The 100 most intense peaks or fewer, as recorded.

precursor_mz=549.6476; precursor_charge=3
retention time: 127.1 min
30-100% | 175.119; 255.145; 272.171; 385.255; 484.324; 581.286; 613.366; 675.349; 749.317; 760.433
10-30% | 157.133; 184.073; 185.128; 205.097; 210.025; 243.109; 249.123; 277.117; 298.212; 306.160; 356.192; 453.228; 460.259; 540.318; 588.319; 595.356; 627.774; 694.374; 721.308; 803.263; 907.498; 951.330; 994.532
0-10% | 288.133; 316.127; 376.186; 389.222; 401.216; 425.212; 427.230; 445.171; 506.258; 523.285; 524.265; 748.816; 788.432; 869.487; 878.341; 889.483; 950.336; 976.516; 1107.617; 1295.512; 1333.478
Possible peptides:
1) ALINQISFFEVIPR [confident, 99%]
Modifications: none
Elemental formula: C78H123N19O20
Calculated mass: 1645.9192 Da
Error: +1.1 ppm
Bond coverage: 11 of 13
Precursor neutral mass: 1645.921 Da
Peak assignments: a2 at 157.133, y1 at 175.119, b2 at 185.128, internal-NQ at 243.109, internal-FE-CO at 249.123, y2-NH3 at 255.145, y2 at 272.171, internal-FE at 277.117, b3 at 298.212, internal-INQ at 356.192, internal-FEV at 376.186, y3 at 385.255, y4 at 484.324, b5-NH3 at 523.285, b5 at 540.318, y5-H2O at 595.356, y5 at 613.366, y6 at 760.433, b8-H2O at 869.487, y7 at 907.498, y8-H2O at 976.516, y8 at 994.532, y9 at 1107.617

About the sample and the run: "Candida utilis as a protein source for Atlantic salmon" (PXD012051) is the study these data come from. The sample comes from Salmo salar. Proteolytic enzyme: trypsin. Spectrometer: Q Exactive.